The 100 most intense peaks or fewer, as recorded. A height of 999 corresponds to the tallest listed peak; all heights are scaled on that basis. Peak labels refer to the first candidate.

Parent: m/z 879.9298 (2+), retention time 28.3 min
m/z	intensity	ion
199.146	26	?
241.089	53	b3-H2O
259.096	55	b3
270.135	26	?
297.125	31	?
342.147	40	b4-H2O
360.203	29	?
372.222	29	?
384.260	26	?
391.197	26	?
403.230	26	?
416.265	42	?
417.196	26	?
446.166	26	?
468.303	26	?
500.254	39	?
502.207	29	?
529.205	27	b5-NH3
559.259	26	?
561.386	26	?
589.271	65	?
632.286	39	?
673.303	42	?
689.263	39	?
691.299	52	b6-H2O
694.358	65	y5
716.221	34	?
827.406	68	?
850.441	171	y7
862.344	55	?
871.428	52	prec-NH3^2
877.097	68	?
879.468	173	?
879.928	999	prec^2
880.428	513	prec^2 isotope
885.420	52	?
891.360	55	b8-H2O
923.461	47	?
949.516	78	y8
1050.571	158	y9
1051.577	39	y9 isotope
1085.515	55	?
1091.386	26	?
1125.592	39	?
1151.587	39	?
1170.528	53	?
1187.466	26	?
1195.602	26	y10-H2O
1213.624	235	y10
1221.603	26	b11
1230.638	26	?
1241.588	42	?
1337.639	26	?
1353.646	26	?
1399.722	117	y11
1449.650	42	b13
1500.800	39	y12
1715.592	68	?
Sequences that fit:
#1 NGSTWYTVGVRPMYK, almost certain, 99%
Modified residues: none; Error: -6.2 ppm; Matched intensity: 64%; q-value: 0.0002; Precursor neutral mass: 1757.845 Da; Stretches of unproven order: N1-S3, G9-V10, P12-M13, Y14-K15

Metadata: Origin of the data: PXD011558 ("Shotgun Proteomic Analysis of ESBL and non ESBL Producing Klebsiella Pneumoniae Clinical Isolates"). The material is from Klebsiella pneumoniae subsp. pneumoniae KP5-1. Proteins reduced with DTT, alkylated with iodoacetamide and digested overnight with trypsin at 37°C; analysed by shotgun LC-MS/MS on a TripleTOF 5600. Proteins were subjected to digestion with trypsin. Instrument used: TripleTOF 5600.